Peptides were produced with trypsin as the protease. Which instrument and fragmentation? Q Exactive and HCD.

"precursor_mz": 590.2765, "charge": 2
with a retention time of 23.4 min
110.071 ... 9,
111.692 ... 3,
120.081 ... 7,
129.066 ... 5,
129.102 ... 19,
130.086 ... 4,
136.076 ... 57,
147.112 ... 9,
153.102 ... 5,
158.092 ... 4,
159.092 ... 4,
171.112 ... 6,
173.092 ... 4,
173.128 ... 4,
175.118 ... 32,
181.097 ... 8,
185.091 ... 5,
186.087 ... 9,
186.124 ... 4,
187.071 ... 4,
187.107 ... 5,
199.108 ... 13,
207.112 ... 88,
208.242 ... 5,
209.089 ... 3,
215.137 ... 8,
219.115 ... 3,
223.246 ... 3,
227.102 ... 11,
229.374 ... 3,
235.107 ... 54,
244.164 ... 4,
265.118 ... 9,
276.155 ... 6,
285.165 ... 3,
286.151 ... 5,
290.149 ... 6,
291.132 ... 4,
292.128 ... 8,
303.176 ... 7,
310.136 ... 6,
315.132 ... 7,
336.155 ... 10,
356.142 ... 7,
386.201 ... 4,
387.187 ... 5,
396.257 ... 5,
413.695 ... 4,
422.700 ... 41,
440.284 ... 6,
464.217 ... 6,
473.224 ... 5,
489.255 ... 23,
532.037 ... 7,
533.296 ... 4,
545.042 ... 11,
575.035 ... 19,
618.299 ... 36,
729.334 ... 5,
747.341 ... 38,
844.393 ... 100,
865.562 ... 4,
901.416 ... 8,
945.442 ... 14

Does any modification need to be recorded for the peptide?
Modifications to report: none.

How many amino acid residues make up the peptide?
The peptide is 9 residues long.

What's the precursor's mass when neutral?
First m/z − 1.00728, then × 2: 1178.538 Da.

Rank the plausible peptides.
* AYTPEEWQR - 99%

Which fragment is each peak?
175.118 is y1, 303.176 is y2, 489.255 is y3, 618.299 is y4, 747.341 is y5, 844.393 is y6, 422.700 is y6(2+), 945.442 is y7, 473.224 is y7(2+), 235.107 is b2, 336.155 is b3, 158.092 is y1-NH3, 285.165 is y2-H2O, 286.151 is y2-NH3, 729.334 is y5-H2O, 413.695 is y6-H2O(2+), 464.217 is y7-H2O(2+), 207.112 is a2, 171.112 is int TP-CO, 181.097 is int TP-H2O, 199.108 is int TP, 227.102 is int PE, 265.118 is int YT, 356.142 is int PEE, 136.076 is imm Y, 159.092 is imm W

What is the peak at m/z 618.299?
The identity of the m/z 618.299 peak is y4: the last 4 residues (EWQR), charge 1+.

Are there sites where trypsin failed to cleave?
None were missed.

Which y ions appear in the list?
y1, y2, y3, y4, y5, y6 and y7.